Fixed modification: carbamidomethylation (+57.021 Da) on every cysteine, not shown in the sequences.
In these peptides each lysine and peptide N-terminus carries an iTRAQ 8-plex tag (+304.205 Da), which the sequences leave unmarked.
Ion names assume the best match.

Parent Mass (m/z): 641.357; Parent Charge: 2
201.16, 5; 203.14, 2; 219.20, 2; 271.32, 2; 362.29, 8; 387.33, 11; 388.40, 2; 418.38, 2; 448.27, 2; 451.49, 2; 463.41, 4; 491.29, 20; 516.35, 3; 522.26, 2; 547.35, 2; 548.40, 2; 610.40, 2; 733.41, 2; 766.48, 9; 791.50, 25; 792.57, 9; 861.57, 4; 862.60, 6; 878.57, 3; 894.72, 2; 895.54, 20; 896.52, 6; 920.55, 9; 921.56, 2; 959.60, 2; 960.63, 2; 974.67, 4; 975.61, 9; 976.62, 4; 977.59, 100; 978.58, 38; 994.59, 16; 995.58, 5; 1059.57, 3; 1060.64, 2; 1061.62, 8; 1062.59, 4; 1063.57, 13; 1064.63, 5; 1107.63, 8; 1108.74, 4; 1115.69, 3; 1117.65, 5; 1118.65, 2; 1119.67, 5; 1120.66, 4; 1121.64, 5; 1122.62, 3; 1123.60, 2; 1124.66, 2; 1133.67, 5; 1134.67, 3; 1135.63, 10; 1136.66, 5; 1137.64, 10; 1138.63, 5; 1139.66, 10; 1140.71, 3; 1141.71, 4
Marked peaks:
387.33: y(3)
516.35: y(4)
791.50: y(6)
920.55: y(7)
362.29: b(1)
491.29: b(2)
766.48: b(4)
895.54: b(5)
994.59: b(6)
1107.63: b(7)
271.32: y(2)-NH3
878.57: b(5)-NH3
977.59: b(6)-NH3
463.41: a(2)
610.40: a(3)
388.40: y(3) iso1
792.57: y(6) iso1
896.52: b(5) iso1
921.56: y(7) iso1
978.58: b(6)-NH3 iso1
995.58: b(6) iso1
1108.74: b(7) iso1
Rank 1: GEFQEVLR
How sure: firm
PTMs: only the fixed ones
Formula: C50[13C]7H92N15[15N]O17
Calculated mass: 1280.7032 Da
Explained intensity: 63%
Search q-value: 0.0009
Measured neutral mass: 1280.699 Da

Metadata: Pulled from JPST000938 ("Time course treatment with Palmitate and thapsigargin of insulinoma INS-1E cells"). The sample material stems from Rattus rattus. The sample: material: INS-1E insulinoma cells; strain: INS-1E. The sample was digested using trypsin. Run on LTQ Orbitrap Velos, fragmented with CID. Low-resolution MS/MS; allow 0.5 m/z on fragment masses.